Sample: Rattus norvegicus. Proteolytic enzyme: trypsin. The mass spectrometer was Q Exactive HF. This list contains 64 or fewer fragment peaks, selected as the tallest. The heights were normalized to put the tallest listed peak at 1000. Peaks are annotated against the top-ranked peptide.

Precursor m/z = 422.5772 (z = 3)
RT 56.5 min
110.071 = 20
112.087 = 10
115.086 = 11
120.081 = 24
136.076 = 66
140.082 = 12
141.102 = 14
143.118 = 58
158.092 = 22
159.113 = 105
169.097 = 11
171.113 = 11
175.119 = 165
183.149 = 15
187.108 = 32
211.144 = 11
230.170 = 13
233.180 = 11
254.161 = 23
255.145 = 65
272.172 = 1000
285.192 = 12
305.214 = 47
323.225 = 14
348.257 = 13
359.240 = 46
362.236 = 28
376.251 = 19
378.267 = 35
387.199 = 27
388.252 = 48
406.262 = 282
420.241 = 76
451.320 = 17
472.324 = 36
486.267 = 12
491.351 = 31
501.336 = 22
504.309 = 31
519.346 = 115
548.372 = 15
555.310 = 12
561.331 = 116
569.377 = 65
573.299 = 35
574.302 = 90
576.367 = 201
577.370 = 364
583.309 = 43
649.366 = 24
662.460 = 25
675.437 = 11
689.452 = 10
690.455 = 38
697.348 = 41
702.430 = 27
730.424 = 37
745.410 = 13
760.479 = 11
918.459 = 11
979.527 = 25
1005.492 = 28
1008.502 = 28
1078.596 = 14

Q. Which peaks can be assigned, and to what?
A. y1+ at 175.119 | y3+ at 359.240 | y4+ at 472.324 | y5+ at 569.377 | y5++ at 285.192 | b1+ at 420.241 | b2+ at 583.309 | b3+ at 697.348 | y1-NH3+ at 158.092 | a2+ at 555.310 | Imm-R-NH3 at 112.087 | Imm-Y at 136.076 | intact tag at 305.214

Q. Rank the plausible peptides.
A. [TMTpro]-DYNPLLAR
Reliability: 0.99
Likely also present: [TMTpro]-TIGISVDPR [z=3] - y2+ at 272.172 | y3+ at 387.199 | y4+ at 486.267 | b2+ at 519.346 | y5+ at 573.299 | b3+ at 576.367 | b4+ at 689.452